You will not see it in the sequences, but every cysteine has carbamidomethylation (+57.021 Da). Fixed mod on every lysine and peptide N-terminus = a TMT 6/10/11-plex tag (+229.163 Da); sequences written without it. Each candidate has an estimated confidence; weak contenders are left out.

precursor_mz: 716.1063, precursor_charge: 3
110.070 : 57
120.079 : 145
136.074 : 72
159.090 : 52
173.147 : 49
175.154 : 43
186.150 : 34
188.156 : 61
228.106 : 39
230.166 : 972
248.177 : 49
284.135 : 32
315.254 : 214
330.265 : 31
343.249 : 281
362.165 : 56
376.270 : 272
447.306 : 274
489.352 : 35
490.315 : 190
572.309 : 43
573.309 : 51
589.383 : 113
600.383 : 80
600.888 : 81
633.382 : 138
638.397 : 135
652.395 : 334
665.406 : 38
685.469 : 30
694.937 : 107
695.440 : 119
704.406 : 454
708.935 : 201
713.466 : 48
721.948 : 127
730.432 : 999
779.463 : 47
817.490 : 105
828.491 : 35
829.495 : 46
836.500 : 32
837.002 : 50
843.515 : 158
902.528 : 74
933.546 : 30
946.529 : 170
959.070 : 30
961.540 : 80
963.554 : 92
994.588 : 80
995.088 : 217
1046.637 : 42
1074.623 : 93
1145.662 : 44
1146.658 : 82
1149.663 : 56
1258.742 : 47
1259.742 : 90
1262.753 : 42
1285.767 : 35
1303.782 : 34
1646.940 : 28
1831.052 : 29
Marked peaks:
- y1, 376.270
- y2, 447.306
- y3, 633.382
- y4, 730.432
- y5, 843.515
- y6^2+, 600.888
- y7^2+, 665.406
- y8^2+, 721.948
- y9^2+, 779.463
- y11^2+, 902.528
- b1, 343.249
- b2, 490.315
- b3, 589.383
- b4, 704.406
- b5, 817.490
- b6, 946.529
- b7, 1303.782
- b7^2+, 652.395
- b8^2+, 708.935
- b7-H2O, 1285.767
- a1, 315.254
- PW internal, 284.135
- FVD internal, 362.165
- IEK internal, 600.383
- IEKL internal, 713.466
- imm. F, 120.079
- imm. W, 159.090
- intact tag, 230.166
Peptide: IFVDIEKLPWAK (confidence 99%)
Bond coverage: 11 of 11 | Source protein: Glycogen phosphorylase, liver form (Pygl, Q9ET01) | Position in protein: 353-364 | Organism: Mus musculus | Precursor neutral mass: 2145.297 Da | Stretches of unproven order: none

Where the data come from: The sample analysed here came from Mus musculus. The sample: run type: fraction series; material: striatum; mixed conditions: vehicle + L-dopa and sitagliptin + L-dopa; fraction: fraction 07. Proteins were digested with trypsin. Spectra from Orbitrap Exploris 240, fragmentation method HCD.